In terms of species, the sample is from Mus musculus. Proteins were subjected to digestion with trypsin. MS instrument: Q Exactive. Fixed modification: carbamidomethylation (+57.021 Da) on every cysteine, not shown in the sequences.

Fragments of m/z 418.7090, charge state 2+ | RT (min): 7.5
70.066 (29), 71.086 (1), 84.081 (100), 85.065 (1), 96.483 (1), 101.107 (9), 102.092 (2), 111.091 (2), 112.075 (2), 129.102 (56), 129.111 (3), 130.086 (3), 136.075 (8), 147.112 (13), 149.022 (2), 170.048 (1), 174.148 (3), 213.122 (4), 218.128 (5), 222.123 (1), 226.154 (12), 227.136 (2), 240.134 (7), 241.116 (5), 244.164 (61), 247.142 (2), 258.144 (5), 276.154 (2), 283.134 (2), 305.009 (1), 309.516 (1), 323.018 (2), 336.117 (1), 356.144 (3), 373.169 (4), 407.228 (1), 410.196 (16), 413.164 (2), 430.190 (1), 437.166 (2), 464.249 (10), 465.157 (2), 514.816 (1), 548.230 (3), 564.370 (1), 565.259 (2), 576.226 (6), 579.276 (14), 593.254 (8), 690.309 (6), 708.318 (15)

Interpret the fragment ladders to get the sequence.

The precursor appears at m/z 418.7090 with charge 2+; its neutral mass is 835.403 Da.

y ions, from the C-terminus, starting at water plus a proton (19.018):
y1 147.112: +128.094 = K
y2 244.164: +97.052 = P
y3 407.228: +163.064 = Y
y4 464.249: +57.021 = G
y5 579.276: +115.027 = a gap consistent with D
y6 708.318: +129.042 = E
What remains between the final y ion and the whole peptide (MH+)? 128.09 = K

b ions, from the N-terminus, starting at a proton (1.007):
b2 258.144: +257.137 = perhaps E + K, or R + T (order unknown)
b3 373.169: +115.025 = a gap consistent with D
b4 430.190: +57.021 = G
b5 593.254: +163.064 = Y
b6 690.309: +97.055 = P
What remains between the final b ion and the whole peptide (MH+, less water)? 128.09 = K

Partial sequence: KE(115.025 Da)GYPK.

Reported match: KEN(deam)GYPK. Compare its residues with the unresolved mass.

115.025 = N(deam) (calculated 115.027)
Its calculated mass is 835.408 Da, and the precursor gives 835.403.

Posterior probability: 99%
Peaks accounted for: 70.066: immonium P; 84.081: immonium K-NH3; 101.107: a1; 129.102: y1-H2O; 130.086: y1-NH3; 136.075: immonium Y; 147.112: y1; 226.154: y2-H2O; 227.136: y2-NH3; 240.134: b2-H2O; 241.116: b2-NH3; 244.164: y2; 258.144: b2; 336.117: int(N(deam)GY); 356.144: b3-NH3; 373.169: b3; 407.228: y3; 410.196: precursor-NH3(2+); 413.164: b4-NH3; 430.190: b4; 464.249: y4; 465.157: int(EN(deam)GY); 565.259: a5; 576.226: b5-NH3; 579.276: y5; 593.254: b5; 690.309: b6; 708.318: y6